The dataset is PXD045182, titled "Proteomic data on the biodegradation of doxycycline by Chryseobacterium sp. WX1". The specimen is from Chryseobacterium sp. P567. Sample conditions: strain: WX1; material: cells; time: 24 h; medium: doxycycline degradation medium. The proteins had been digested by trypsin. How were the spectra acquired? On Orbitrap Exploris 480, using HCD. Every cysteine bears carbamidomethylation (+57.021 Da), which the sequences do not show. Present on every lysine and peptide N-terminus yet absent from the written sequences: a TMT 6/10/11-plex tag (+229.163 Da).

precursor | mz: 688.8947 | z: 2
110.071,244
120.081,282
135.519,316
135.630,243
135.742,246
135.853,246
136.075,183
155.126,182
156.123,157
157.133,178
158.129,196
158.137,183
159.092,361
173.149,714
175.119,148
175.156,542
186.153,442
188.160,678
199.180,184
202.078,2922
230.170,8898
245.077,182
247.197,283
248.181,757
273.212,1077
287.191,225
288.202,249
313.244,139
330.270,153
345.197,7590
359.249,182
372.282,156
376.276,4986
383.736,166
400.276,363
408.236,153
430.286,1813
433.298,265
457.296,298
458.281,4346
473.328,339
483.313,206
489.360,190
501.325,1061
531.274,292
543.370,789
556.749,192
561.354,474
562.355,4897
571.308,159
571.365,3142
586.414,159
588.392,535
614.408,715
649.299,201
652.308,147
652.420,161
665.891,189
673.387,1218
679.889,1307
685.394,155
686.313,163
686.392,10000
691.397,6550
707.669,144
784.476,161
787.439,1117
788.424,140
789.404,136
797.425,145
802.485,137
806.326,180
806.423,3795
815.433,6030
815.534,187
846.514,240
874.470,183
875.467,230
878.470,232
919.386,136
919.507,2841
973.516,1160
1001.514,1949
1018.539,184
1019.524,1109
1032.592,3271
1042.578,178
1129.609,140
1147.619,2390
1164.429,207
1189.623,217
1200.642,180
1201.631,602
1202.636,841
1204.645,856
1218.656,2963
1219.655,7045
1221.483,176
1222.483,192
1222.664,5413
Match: DLLDEWK [0.99]
Modified residues: only the fixed ones
Molecular formula: C58[13C]8H103N11[15N]2O18
Monoisotopic mass: 1375.7753 Da
Mass error: -0.3 ppm
Observed mass: 1375.775 Da
Labelled peaks:
- 376.276: y1
- 562.355: y2
- 691.397: y3
- 806.423: y4
- 919.507: y5
- 1032.592: y6
- 345.197: b1
- 458.281: b2
- 571.365: b3
- 686.392: b4
- 815.433: b5
- 1001.514: b6
- 359.249: y1-NH3
- 673.387: y3-H2O
- 789.404: y4-NH3
- 797.425: b5-H2O
- 430.286: a2
- 543.370: a3
- 787.439: a5
- 973.516: a6
- 679.889: prec-H2O++
- 245.077: DE internal
- 159.092: immonium W
- 230.170: tag ion